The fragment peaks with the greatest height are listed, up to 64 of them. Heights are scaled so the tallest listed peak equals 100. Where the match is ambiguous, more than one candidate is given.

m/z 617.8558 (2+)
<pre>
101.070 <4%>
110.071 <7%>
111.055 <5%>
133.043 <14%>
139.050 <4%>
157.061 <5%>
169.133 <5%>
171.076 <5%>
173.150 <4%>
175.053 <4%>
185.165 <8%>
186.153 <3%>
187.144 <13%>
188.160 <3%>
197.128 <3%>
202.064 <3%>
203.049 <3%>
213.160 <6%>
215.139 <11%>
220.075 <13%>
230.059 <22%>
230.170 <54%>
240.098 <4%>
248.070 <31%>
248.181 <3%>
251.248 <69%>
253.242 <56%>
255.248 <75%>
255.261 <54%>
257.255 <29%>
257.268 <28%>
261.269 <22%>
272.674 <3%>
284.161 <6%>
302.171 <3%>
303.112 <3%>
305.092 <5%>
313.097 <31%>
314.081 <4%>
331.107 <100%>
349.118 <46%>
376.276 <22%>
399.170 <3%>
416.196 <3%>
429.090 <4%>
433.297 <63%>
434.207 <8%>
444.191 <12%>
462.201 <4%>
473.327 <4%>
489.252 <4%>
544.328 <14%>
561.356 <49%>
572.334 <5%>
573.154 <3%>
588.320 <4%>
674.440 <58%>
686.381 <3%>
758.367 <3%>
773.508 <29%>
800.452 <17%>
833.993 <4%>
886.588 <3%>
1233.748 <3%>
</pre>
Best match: C(cam)STIVLQGK(tmt)
ID confidence: fair, 70%
Close rivals: C(cam)STIVIQGK(tmt) [speculative, 25%]
The sequence fits with Ile and with Leu.
Precursor neutral mass: 1233.697 Da
Peak labels, taking the likeliest candidate: {"b3-H2O": 331.107, "y2": 433.297, "y4": 674.440, "tag ion": 230.170, "y3": 561.356, "b3": 349.118, "b2": 248.070, "y5": 773.508, "b2-H2O": 230.059, "y1": 376.276, "y3-NH3": 544.328, "a1": 133.043, "internal TI-CO": 187.144, "a2": 220.075, "b4-H2O": 444.191, "internal TI": 215.139, "internal IV-CO": 185.165, "a4": 434.207, "internal IV": 213.160, "internal STI-H2O": 284.161, "b4": 462.201, "imm. Q": 101.070, "internal TI-H2O": 197.128, "y6": 886.588, "internal STI": 302.171}

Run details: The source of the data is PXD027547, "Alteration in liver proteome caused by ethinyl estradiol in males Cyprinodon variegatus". Source organism: Cyprinodon variegatus. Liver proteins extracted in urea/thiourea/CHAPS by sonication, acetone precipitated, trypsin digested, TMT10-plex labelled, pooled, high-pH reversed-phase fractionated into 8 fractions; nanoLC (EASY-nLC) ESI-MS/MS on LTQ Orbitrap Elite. Conditions of this sample: run type: fraction series; material: liver; sex: male; TMT mix: 5 ethinyl estradiol 100 ng/L pools and 5 solvent control (DMSO) pools; time: 7 days exposure. Proteins were digested with trypsin. The mass spectrometer used for acquisition was LTQ Orbitrap Elite.